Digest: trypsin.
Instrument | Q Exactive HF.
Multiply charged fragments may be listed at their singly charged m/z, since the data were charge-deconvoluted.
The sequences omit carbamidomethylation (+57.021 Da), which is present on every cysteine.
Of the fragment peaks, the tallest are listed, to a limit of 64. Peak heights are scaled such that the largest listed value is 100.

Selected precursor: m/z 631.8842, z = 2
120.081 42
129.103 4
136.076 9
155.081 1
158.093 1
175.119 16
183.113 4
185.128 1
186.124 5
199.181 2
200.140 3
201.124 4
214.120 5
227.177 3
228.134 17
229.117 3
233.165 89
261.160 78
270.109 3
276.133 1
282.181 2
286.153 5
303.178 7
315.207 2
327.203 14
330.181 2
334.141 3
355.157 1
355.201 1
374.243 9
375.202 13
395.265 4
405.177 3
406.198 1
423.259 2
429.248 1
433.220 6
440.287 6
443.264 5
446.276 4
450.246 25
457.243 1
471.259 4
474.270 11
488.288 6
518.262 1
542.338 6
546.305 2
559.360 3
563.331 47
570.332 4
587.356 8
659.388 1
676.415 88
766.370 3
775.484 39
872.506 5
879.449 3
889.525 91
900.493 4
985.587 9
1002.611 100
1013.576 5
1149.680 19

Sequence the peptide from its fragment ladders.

With m/z 631.8842 and charge 2+, the precursor has a neutral mass of 1261.754 Da.

From a start of water plus a proton (19.018), the y ions read from the C-terminal end:
y1 175.119: +156.101 = R
y2 303.178: +128.059 = Q
y3 450.246: +147.068 = F
y4 563.331: +113.085 = L/I
y5 676.415: +113.084 = L/I
y6 775.484: +99.069 = V
y7 889.525: +114.041 = N
y8 1002.611: +113.086 = L/I
y9 1149.680: +147.069 = F
From the last y ion up to MH+: 113.08 = L/I

Starting from a proton (1.007), the b series reads from the N-terminus:
b2 261.160: +260.153 = possibly F + L/I (order not shown)
b3 374.243: +113.083 = L/I
b4 488.288: +114.045 = N
b5 587.356: +99.068 = V

Answer: the peptide is IFLNVILFQR, with calculated mass 1261.755 Da. The mass differences alone cannot distinguish L from I.

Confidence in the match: high, 99%
Annotation:
* 120.08 = F immonium
* 158.09 = y1-NH3
* 175.12 = y1
* 186.12 = internal NV-CO
* 199.18 = internal IL-CO
* 200.14 = internal LN-CO
* 214.12 = internal NV
* 227.18 = internal IL
* 228.13 = internal LN
* 233.17 = a2
* 261.16 = b2
* 276.13 = internal FQ
* 286.15 = y2-NH3
* 303.18 = y2
* 327.20 = internal LNV
* 374.24 = b3
* 375.20 = internal FLN
* 433.22 = y3-NH3
* 440.29 = internal LNVI
* 450.25 = y3
* 471.26 = b4-NH3
* 474.27 = internal FLNV
* 488.29 = b4
* 546.31 = y4-NH3
* 559.36 = a5
* 563.33 = y4
* 570.33 = b5-NH3
* 587.36 = b5
* 659.39 = y5-NH3
* 676.42 = y5
* 775.48 = y6
* 872.51 = y7-NH3
* 889.53 = y7
* 985.59 = y8-NH3
* 1002.61 = y8
* 1149.68 = y9